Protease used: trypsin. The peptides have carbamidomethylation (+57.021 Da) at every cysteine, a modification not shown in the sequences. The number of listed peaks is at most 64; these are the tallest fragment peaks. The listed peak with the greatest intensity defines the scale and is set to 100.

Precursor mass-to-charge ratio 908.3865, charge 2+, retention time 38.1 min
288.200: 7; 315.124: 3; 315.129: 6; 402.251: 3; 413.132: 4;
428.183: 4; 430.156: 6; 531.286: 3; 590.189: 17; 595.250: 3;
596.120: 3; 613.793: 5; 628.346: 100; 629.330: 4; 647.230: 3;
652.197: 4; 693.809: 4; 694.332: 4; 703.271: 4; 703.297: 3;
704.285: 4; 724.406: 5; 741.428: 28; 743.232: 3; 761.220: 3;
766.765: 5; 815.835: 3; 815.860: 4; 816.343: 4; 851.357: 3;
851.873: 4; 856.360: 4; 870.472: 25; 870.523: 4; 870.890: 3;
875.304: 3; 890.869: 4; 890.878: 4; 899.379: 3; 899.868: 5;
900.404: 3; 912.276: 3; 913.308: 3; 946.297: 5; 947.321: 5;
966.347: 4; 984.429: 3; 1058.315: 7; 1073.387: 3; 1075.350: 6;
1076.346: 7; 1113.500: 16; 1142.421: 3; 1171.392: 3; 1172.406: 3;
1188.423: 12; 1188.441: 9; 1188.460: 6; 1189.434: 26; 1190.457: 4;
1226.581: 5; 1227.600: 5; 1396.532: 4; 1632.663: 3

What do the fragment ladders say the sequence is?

With m/z 908.3865 and charge 2+, the precursor has a neutral mass of 1814.758 Da.

y ladder, starting at 19.018 for water plus a proton, read from the C-terminus:
y2 288.200: +269.182 = a gap that fits L/I + R (order open)
y3 402.251: +114.051 = N
y4 531.286: +129.035 = E
y5 628.346: +97.060 = P
y6 741.428: +113.082 = L/I
y7 870.472: +129.044 = E
y8 1113.500: +243.028 = Y(+79.97)
y9 1226.581: +113.081 = L/I
Between the last y ion and the whole peptide (MH+): 589.18 = an unresolved gap

The b series is read from the N-terminus and starts from a proton (1.007):
b? 315.129: +314.122 = a gap that fits Q + W (order open)
b? 430.156: +115.027 = D
b? 590.189: +160.033 = C(+57.02)
b? 703.271: +113.082 = L/I
b? 946.297: +243.026 = Y(+79.97)
b? 1075.350: +129.053 = E
b? 1188.423: +113.073 = L/I

Reading, N- to C-terminus: [314.122 Da]DCLY(+79.97)ELPEN[269.182 Da] (unresolved stretches are given as masses). Any L could be I.

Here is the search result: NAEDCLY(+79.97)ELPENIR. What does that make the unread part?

NAE accounts for the 314.122 gap (calc. 314.123).
IR accounts for the 269.182 gap (calc. 269.185).
The whole peptide comes to 1814.755 Da, against 1814.758 measured.

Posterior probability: 0.99
Fragment ions: 288.200: y2; 315.129: b3; 402.251: y3; 413.132: b4-NH3; 430.156: b4; 531.286: y4; 590.189: b5; 613.793: y9^2+; 628.346: y5; 693.809: y10^2+; 703.271: b6; 724.406: y6-NH3; 741.428: y6; 815.835: y12^2+; 816.343: y12^2+ isotope; 851.357: y13^2+; 870.472: y7; 899.379: prec-H2O^2+; 899.868: prec-NH3^2+; 946.297: b7; 1058.315: b8-NH3; 1075.350: b8; 1076.346: b8 isotope; 1113.500: y8; 1171.392: b9-NH3; 1188.423: b9; 1226.581: y9; 1396.532: b11-H2O